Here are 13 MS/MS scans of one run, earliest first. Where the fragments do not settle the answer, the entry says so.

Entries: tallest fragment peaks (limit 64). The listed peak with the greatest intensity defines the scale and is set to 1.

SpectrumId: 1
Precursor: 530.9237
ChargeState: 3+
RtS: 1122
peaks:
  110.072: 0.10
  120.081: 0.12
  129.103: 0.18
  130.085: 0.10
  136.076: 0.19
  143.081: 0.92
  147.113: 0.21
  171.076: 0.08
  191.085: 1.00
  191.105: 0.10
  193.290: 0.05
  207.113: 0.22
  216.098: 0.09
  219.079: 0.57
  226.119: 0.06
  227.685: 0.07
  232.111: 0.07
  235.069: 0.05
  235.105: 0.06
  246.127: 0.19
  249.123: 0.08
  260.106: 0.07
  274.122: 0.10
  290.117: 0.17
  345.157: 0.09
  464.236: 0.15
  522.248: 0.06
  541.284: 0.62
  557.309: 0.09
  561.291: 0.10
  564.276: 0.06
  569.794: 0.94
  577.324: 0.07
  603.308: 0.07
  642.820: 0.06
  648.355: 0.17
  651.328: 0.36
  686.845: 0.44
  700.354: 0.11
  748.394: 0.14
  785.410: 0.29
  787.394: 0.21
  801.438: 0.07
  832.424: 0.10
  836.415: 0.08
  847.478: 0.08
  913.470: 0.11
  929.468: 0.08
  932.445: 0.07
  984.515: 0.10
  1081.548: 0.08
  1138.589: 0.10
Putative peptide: SMAYGPAQHAISTEK, very strong, 99%
Stretches of unproven order: S1-M2, S12-E14
Annotation: 110.072 [imm(H)], 129.103 [y1-H2O+], 130.085 [y1-NH3+], 136.076 [imm(Y)], 147.113 [y1+], 191.085 [a2+], 207.113 [internal AY-CO], 219.079 [b2+], 226.119 [internal GPA], 235.105 [internal AY], 290.117 [b3+], 464.236 [y4+], 541.284 [y10++], 561.291 [y11-NH3++], 564.276 [b11++], 569.794 [y11++], 577.324 [y5+], 642.820 [y12-NH3++], 648.355 [y6+], 651.328 [y12++], 686.845 [y13++], 785.410 [y7+], 913.470 [y8+], 984.515 [y9+], 1081.548 [y10+], 1138.589 [y11+]

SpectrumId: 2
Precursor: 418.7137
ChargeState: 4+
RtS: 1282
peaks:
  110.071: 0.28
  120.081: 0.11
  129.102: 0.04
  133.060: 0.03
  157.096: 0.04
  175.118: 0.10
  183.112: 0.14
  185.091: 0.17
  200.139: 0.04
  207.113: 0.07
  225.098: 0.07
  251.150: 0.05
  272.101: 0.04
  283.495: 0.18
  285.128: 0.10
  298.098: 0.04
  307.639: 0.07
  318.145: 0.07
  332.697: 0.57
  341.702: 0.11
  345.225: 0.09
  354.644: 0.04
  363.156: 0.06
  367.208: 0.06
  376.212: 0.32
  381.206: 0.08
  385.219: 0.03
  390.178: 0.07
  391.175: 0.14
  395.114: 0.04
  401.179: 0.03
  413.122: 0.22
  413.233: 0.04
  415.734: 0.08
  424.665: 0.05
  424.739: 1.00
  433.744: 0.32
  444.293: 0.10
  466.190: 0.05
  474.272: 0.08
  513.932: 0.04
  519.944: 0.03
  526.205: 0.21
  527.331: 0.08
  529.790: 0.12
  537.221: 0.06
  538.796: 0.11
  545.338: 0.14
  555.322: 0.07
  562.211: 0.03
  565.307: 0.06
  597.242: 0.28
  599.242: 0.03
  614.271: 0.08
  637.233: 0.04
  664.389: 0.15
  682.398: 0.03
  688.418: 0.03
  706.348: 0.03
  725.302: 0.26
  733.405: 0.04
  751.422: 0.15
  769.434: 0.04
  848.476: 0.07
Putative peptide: unassigned

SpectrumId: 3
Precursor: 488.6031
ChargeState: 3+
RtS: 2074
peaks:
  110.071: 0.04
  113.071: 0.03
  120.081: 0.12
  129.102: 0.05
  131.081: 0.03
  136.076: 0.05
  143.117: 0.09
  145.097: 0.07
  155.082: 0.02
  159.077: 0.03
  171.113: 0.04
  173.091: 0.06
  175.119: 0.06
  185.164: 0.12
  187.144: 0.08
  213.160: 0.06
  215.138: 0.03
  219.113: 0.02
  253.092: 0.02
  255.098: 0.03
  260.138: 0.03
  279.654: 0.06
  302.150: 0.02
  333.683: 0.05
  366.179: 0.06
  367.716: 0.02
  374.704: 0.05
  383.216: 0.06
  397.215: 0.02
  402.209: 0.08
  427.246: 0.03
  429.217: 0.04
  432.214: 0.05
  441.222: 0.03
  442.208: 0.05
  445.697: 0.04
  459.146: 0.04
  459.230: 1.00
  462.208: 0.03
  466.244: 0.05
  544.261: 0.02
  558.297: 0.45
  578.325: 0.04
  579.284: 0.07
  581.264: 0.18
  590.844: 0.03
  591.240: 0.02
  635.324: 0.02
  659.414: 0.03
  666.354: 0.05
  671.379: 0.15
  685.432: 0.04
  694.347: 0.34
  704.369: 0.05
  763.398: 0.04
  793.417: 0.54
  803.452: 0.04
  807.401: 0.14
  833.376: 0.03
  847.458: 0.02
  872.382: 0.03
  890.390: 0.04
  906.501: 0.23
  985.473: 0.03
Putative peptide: SQIHDIVLVGGST(-h2o)R, weak, 55% or SQIHDIVLVGGS(-h2o)TR, very weak, 35%
Annotation for the first candidate: 110.071 [imm(H)], 175.119 [y1+], 185.164 [internal IV-CO], 213.160 [internal IV], 253.092 [internal HD], 279.654 [y6++], 366.179 [internal IHD], 397.215 [b7++], 402.209 [y4+], 441.222 [y5-H2O+], 442.208 [y5-NH3+], 459.230 [y5+], 466.244 [b4+], 558.297 [y6+], 581.264 [b5+], 666.354 [a6+], 671.379 [y7+], 694.347 [b6+], 793.417 [b7+], 906.501 [b8+]

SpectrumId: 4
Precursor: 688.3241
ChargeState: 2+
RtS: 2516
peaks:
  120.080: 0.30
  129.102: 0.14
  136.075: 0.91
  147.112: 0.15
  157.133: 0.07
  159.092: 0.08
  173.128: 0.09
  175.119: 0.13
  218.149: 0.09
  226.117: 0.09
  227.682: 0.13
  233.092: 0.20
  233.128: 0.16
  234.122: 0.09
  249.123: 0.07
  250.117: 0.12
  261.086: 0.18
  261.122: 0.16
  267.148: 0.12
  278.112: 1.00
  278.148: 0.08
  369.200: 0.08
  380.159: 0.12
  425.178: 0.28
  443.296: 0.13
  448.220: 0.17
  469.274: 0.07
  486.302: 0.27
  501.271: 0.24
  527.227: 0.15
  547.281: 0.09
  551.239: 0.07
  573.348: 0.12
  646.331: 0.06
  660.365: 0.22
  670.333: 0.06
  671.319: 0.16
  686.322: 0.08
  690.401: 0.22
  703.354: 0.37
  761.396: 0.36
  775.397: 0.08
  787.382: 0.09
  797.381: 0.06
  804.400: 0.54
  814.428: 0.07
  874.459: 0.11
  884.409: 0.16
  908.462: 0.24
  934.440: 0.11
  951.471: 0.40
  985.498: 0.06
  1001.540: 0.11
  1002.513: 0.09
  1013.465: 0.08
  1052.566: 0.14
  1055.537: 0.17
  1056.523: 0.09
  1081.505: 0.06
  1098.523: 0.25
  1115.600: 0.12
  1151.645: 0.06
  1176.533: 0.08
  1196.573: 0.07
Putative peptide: YNFFTGC(cam)PK(carb)AK, strong, 90%
Stretches of unproven order: Y1-N2, P8-K9
Annotation: 120.080 [imm(F)], 129.102 [y1-H2O+], 136.075 [imm(Y)], 147.112 [y1+], 218.149 [y2+], 249.123 [internal FT], 250.117 [a2+], 261.086 [b2-NH3+], 278.112 [b2+], 425.178 [b3+], 469.274 [y4-NH3+], 486.302 [y4+], 646.331 [y5+], 686.322 [y6-NH3+], 703.354 [y6+], 787.382 [y7-NH3+], 804.400 [y7+], 934.440 [y8-NH3+], 951.471 [y8+], 1081.505 [y9-NH3+]

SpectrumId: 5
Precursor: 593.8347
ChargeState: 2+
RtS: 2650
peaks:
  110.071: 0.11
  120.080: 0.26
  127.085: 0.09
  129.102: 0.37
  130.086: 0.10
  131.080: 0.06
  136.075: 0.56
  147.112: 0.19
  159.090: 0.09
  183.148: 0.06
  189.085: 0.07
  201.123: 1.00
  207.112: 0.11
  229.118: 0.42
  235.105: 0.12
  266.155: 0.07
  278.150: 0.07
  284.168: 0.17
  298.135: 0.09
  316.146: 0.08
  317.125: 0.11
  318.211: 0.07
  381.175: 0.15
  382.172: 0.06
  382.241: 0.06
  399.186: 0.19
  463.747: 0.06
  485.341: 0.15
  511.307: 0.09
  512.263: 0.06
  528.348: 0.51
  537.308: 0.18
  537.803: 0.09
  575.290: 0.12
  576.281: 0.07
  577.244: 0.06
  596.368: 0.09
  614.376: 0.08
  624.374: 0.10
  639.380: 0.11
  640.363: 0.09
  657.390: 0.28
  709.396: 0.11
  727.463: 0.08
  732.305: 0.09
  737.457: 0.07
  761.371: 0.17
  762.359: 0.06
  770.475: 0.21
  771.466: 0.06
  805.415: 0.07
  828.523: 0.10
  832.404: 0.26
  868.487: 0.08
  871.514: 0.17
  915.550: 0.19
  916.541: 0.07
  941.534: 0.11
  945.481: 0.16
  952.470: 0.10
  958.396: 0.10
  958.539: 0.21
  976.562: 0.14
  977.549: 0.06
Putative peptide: DLSTIEPLK(carb)K, weak, 45% or DISTLEPLK(carb)K, weak, 45%
Annotation for the first candidate: 129.102 [y1-H2O+], 130.086 [y1-NH3+], 147.112 [y1+], 189.085 [internal ST], 201.123 [a2+], 229.118 [b2+], 298.135 [b3-H2O+], 316.146 [b3+], 318.211 [y2+], 382.241 [internal PLK(carb)], 399.186 [b4-H2O+], 528.348 [y4+], 639.380 [y5-H2O+], 640.363 [y5-NH3+], 657.390 [y5+], 770.475 [y6+], 871.514 [y7+], 941.534 [y8-NH3+]

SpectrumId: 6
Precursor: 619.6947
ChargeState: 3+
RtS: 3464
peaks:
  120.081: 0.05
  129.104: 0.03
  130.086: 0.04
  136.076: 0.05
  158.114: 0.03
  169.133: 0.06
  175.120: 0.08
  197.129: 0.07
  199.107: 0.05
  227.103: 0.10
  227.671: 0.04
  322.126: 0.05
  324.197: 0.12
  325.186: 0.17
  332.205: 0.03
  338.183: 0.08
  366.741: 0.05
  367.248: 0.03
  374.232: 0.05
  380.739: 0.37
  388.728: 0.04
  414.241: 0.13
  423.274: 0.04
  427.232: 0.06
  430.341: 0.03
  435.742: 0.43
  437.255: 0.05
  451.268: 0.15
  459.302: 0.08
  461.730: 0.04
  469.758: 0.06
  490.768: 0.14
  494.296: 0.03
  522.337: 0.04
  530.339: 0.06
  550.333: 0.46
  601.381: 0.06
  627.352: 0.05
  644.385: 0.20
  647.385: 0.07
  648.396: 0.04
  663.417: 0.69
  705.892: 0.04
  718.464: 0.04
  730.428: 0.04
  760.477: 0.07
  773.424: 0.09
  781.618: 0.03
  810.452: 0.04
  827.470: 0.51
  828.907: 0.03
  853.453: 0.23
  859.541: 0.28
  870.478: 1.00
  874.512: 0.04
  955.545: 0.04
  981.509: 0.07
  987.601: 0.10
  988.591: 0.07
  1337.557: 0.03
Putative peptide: ISHLVLPVQPENALK(carb)R, strong, 90%
Stretches of unproven order: I1-H3, L14-K15
Annotation: 169.133 [internal PV-CO], 175.120 [y1+], 197.129 [internal PV], 199.107 [internal PE-CO], 227.103 [internal PE], 325.186 [internal PVQ], 338.183 [b3+], 380.739 [b7++], 423.274 [a4+], 427.232 [y7-NH3++], 435.742 [y7++], 451.268 [b4+], 459.302 [y3+], 490.768 [y8-H2O++], 494.296 [b9++], 522.337 [a5+], 530.339 [y4+], 550.333 [b5+], 627.352 [y5-NH3+], 644.385 [y5+], 663.417 [b6+], 760.477 [b7+], 773.424 [y6+], 853.453 [y7-NH3+], 859.541 [b8+], 870.478 [y7+], 981.509 [y8-NH3+], 987.601 [b9+]

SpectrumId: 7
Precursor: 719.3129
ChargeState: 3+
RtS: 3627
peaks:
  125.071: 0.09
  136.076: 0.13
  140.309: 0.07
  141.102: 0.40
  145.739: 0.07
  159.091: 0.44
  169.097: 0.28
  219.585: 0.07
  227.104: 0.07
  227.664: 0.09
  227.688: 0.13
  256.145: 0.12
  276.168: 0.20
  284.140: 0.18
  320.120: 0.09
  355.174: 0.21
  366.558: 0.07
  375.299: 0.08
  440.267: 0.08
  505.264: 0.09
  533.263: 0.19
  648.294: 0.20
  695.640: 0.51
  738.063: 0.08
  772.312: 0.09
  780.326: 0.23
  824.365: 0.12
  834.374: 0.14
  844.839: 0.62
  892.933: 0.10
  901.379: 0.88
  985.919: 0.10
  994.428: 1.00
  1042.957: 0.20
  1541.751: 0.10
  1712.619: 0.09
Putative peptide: APWIEQEGPEYWDQETR, carrying a sodium ion in place of a proton (+21.982 Da) at an undetermined site, strong, 90%
Annotation: 136.076 [imm(Y)], 141.102 [a2+], 159.091 [imm(W)], 169.097 [b2+], 227.104 [internal PE], 256.145 [internal PW-CO], 276.168 [y2+], 284.140 [internal PW], 355.174 [b3+], 533.263 [y4+], 648.294 [y5+], 695.640 [y16+++], 780.326 [y12++], 834.374 [y6+], 844.839 [y13++], 901.379 [y14++], 985.919 [y15-NH3++], 994.428 [y15++], 1042.957 [y16++]

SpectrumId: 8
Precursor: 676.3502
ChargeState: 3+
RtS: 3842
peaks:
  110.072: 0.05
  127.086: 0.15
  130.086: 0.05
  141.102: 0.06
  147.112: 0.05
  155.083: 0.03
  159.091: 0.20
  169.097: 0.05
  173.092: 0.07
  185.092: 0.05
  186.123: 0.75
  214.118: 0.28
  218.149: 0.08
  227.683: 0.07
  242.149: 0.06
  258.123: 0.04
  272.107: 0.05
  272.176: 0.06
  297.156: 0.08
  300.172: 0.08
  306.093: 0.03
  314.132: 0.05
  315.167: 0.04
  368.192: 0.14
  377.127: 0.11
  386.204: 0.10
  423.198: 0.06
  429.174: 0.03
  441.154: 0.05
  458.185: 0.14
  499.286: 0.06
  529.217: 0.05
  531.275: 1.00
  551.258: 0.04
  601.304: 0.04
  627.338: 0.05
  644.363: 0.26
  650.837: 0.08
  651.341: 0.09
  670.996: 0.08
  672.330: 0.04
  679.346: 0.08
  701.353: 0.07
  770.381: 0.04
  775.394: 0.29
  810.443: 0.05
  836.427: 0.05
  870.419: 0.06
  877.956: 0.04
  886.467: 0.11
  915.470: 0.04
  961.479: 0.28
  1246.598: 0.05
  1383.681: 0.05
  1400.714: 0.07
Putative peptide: NVTAIQGPGGK(carb)WMIPSEAK, strong, 85% or other, very weak, 15%
Stretches of unproven order: N1-V2, P8-K11, P15-E17
Annotation: 127.086 [internal GP-CO], 130.086 [y1-NH3+], 147.112 [y1+], 155.083 [internal GP], 159.091 [imm(W)], 173.092 [internal TA], 185.092 [internal PS], 186.123 [a2+], 214.118 [b2+], 218.149 [y2+], 242.149 [internal IQ], 297.156 [b3-H2O+], 314.132 [internal PSE], 315.167 [b3+], 368.192 [b4-H2O+], 386.204 [b4+], 499.286 [b5+], 531.275 [y5+], 627.338 [b6+], 644.363 [y6+], 672.330 [y12++], 775.394 [y7+], 961.479 [y8+], 1383.681 [b13+], 1400.714 [y13+]

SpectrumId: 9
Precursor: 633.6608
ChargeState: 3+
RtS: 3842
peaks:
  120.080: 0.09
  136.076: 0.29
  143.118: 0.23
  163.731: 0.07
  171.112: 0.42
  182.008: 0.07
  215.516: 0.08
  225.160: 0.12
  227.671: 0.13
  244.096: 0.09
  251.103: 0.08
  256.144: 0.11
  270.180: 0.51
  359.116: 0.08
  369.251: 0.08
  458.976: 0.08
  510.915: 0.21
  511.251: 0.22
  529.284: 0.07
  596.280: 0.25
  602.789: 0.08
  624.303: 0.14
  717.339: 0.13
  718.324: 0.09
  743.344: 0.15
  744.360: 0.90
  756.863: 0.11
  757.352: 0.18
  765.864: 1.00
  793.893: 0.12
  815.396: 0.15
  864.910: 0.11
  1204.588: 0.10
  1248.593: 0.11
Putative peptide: AVVVPWGSC(cam)HFLEK(carb)AR, very weak, 25% or other, moderate, 75%
Annotation: 120.080 [imm(F)], 143.118 [a2+], 171.112 [b2+], 270.180 [b3+], 369.251 [b4+], 624.303 [y10++], 717.339 [y11++], 756.863 [y12-H2O++], 757.352 [y12-NH3++], 765.864 [y12++], 815.396 [y13++]

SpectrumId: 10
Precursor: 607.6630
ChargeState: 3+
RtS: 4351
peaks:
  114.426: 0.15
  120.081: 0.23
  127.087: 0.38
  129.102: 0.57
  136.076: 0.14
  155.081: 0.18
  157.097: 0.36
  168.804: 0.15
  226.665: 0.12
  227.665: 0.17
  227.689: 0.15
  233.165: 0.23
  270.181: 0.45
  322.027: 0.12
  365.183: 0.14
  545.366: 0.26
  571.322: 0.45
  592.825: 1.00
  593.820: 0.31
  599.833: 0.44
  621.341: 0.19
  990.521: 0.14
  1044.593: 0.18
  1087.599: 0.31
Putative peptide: none found

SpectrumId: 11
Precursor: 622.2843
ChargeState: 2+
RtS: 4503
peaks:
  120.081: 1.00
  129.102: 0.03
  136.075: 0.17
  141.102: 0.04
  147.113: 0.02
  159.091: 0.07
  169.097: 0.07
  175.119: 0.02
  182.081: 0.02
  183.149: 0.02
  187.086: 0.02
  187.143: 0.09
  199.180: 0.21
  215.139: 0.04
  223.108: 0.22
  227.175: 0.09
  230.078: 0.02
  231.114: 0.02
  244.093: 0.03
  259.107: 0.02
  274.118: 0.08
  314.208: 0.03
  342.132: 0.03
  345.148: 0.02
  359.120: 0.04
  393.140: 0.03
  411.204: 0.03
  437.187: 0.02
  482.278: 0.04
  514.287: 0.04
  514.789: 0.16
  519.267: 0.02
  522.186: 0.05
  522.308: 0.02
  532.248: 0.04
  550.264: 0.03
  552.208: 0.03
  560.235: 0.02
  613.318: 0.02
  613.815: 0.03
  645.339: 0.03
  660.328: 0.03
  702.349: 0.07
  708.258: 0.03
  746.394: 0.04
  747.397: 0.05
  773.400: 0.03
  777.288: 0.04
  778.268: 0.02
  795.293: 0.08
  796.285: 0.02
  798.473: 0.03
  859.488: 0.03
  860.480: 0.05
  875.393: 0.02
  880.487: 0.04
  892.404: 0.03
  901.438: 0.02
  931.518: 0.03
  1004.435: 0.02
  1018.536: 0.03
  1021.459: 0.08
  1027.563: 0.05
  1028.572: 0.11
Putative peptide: LISWYDNEFG, weak, 60% or other, weak, 40%
Annotation: 120.081 [imm(F)], 136.075 [imm(Y)], 159.091 [imm(W)], 199.180 [a2+], 223.108 [y2+], 227.175 [b2+], 230.078 [internal DN], 244.093 [internal NE], 274.118 [internal SW], 314.208 [b3+], 359.120 [internal DNE], 393.140 [internal YDN], 482.278 [b4-H2O+], 522.186 [internal YDNE], 550.264 [internal ISWY], 552.208 [internal SWYD], 645.339 [b5-H2O+], 875.393 [b7-NH3+], 1004.435 [b8-NH3+], 1021.459 [b8+]

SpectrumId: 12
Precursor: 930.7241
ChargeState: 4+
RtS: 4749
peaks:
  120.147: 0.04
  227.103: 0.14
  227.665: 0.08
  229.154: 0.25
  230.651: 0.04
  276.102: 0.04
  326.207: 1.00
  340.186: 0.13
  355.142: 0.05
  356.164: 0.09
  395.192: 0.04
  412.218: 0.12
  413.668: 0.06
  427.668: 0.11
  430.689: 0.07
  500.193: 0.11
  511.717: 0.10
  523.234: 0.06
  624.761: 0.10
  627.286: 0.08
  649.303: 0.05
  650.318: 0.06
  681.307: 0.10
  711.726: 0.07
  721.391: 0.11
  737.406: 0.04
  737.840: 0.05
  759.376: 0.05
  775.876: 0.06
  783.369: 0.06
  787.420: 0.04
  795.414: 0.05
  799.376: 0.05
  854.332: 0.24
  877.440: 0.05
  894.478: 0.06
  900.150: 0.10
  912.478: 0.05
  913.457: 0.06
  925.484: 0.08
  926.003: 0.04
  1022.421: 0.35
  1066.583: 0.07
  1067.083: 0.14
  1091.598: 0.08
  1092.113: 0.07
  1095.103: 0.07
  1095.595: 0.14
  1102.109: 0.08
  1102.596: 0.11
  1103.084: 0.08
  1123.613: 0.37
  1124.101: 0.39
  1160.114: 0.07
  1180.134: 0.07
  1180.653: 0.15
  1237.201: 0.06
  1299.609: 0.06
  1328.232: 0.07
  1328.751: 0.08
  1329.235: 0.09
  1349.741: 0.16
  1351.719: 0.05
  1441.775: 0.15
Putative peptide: THTC(cam)PPC(cam)PAPELLGGPSVFLFP(ox)PK(carb)PKDTLMISR, very weak, 15% or THTC(cam)PPC(cam)PAPELLGGPSVFLFPPK(carb)PKDTLM(ox)ISR, very weak, 10% or THTC(cam)PPC(cam)PAPELLGGPSVFLFPPKPK(carb)DTLM(ox)ISR, very weak, 5% or other, moderate, 70%
Annotation for the first candidate: 340.186 [internal PEL], 355.142 [internal C(cam)PP], 395.192 [internal PAPE], 427.668 [b7++], 500.193 [b4+], 511.717 [b9++], 523.234 [internal PPC(cam)PA], 624.761 [b11++], 681.307 [b12++], 721.391 [y12++], 737.840 [b13++], 854.332 [b7+], 900.150 [y24+++], 1022.421 [b9+], 1066.583 [y18++], 1067.083 [y18++ isotope], 1095.103 [y19++], 1095.595 [y19++ isotope], 1123.613 [y20++], 1180.134 [y21++], 1328.751 [y11+], 1349.741 [y24++], 1441.775 [y12+]

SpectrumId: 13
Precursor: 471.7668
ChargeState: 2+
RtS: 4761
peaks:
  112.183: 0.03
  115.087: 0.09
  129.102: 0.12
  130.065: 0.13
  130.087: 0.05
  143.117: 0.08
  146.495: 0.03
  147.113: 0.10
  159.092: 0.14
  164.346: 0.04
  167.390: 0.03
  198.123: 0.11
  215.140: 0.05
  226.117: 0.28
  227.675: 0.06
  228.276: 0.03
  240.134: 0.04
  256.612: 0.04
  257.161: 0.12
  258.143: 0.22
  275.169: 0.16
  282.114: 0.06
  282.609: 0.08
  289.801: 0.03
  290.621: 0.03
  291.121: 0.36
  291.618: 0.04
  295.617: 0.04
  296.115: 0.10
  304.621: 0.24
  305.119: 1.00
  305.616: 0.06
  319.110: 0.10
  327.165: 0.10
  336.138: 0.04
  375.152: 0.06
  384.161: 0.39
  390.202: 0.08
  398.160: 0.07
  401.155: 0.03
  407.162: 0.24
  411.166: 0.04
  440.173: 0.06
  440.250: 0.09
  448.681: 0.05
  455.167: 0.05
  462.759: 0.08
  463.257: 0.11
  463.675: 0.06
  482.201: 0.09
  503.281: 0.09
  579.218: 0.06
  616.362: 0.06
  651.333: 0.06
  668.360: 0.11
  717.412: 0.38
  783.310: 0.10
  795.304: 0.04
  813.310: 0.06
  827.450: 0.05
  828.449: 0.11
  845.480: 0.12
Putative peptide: PQTLLDQK, very strong, 99%
Stretches of unproven order: none
Annotation: 129.102 [y1-H2O+], 130.087 [y1-NH3+], 147.113 [y1+], 198.123 [a2+], 226.117 [b2+], 257.161 [y2-H2O+], 258.143 [y2-NH3+], 275.169 [y2+], 327.165 [b3+], 390.202 [y3+], 440.250 [b4+], 462.759 [precursor-H2O++], 463.257 [precursor-NH3++], 503.281 [y4+], 616.362 [y5+], 651.333 [b6-NH3+], 668.360 [b6+], 717.412 [y6+], 827.450 [y7-H2O+], 828.449 [y7-NH3+], 845.480 [y7+]

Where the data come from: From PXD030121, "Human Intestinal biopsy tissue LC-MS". The sample originates from Homo sapiens. Experimental condition: material: colon biopsy tissue; clinical group: severe ulcerative colitis; treatment: none (no infliximab history). The proteins were cleaved with trypsin. Acquisition: HCD on Orbitrap Exploris 480.